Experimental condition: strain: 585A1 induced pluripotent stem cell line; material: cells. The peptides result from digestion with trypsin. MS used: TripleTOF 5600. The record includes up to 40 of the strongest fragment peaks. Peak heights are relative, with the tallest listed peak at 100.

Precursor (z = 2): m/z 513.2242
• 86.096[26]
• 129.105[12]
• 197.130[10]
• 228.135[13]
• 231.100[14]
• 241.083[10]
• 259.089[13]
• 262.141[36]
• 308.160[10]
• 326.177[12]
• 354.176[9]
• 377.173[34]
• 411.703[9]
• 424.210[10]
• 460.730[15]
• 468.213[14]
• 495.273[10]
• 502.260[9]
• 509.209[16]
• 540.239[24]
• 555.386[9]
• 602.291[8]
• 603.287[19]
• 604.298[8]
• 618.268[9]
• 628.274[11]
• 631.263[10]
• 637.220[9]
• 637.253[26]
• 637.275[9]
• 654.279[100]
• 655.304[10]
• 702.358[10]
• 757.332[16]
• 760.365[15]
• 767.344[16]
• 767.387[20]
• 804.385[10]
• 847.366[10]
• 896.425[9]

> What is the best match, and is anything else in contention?
EEINYDDK
Assignment confidence: very strong

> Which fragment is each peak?
- y2, 262.141
- y3, 377.173
- y4, 540.239
- y5, 654.279
- y6, 767.344
- b2, 259.089
- y5-NH3, 637.253
- b2-H2O, 241.083
- b4-H2O, 468.213
- b5-H2O, 631.263
- a2, 231.100
- internal-IN, 228.135
- Imm-L/I, 86.096

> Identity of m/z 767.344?
The signal at m/z 767.344 is annotated y6: the last 6 residues (INYDDK), charge 1+.

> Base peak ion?
The peak at m/z 654.279 belongs to y5, i.e. the last 5 residues (NYDDK), charge 1+.